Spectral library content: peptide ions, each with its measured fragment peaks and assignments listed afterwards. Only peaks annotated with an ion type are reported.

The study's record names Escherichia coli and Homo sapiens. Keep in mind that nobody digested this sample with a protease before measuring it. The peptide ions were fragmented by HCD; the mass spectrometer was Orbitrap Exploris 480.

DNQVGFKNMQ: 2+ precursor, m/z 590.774
724.3451	1.00 "y6"
358.1362	0.67 "b3"
147.0766	0.52 "y1"
230.0774	0.50 "b2"
823.4138	0.37 "y7"
520.2554	0.33 "y4"
341.1091	0.30 "b3-NH3"
130.0500	0.27 "y1-NH3"
707.3176	0.25 "y6-NH3"
447.2356	0.20 "GFKN internal"
120.0809	0.14 "F immonium"
667.3259	0.14 "y5"
212.0667	0.13 "b2-H2O"
213.0503	0.13 "b2-NH3"
903.4329	0.13 "b8"
278.1170	0.12 "y2"
806.3885	0.10 "y7-NH3"
202.0825	0.10 "a2"
333.1922	0.09 "GFK internal"
340.1248	0.09 "b3-H2O"
457.2046	0.09 "b4"
392.1587	0.09 "y3"
934.4447	0.09 "y8-NH3"
886.4080	0.08 "b8-NH3"
276.1702	0.08 "FK internal"
Conf.: 99%

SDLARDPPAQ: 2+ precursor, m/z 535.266
147.0766	1.00 "y1"
923.4584	0.73 "b9"
755.3731	0.57 "b7"
658.3163	0.55 "b6"
130.0500	0.50 "y1-NH3"
895.4644	0.49 "a9"
754.3833	0.37 "y7"
867.4742	0.20 "y8"
412.2212	0.19 "y4"
203.0665	0.17 "b2"
Conf.: 99%

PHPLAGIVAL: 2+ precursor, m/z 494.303
686.3988	1.00 "b7"
785.4680	0.45 "b8"
203.1391	0.44 "y2"
573.3146	0.38 "b6"
132.1020	0.37 "y1"
235.1192	0.34 "b2"
452.2871	0.15 "PLAGI internal"
658.4062	0.15 "a7"
110.0713	0.15 "H immonium"
856.5051	0.15 "b9"
171.1129	0.13 "GI internal"
551.3574	0.10 "PLAGIV internal"
143.1180	0.08 "GI-CO internal"
516.2926	0.08 "b5"
339.2032	0.07 "PLAG internal"
757.4711	0.07 "a8"
348.2029	0.05 "HPL internal"
343.7029	0.05 "b7(2+)"
445.2567	0.05 "b4"
207.1247	0.04 "a2"
393.2379	0.04 "b8(2+)"
282.1814	0.03 "PLA internal"
Conf.: 99%

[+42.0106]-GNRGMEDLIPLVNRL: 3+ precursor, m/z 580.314
711.4520	1.00 "y6"
802.3146	0.73 "b7"
915.3981	0.55 "b8"
356.2296	0.27 "y6(2+)"
501.3152	0.20 "y4"
1028.4836	0.16 "b9"
614.3997	0.15 "y5"
1000.4873	0.12 "a9"
183.1494	0.12 "IP-CO internal"
211.1441	0.07 "IP internal"
558.2422	0.05 "b5"
694.4284	0.04 "y6-NH3"
687.2855	0.04 "b6"
402.2471	0.03 "y3"
132.1019	0.03 "y1"
245.0767	0.03 "ED internal"
887.3992	0.02 "a8"
227.0662	0.02 "ED-H2O internal"
Conf.: 99%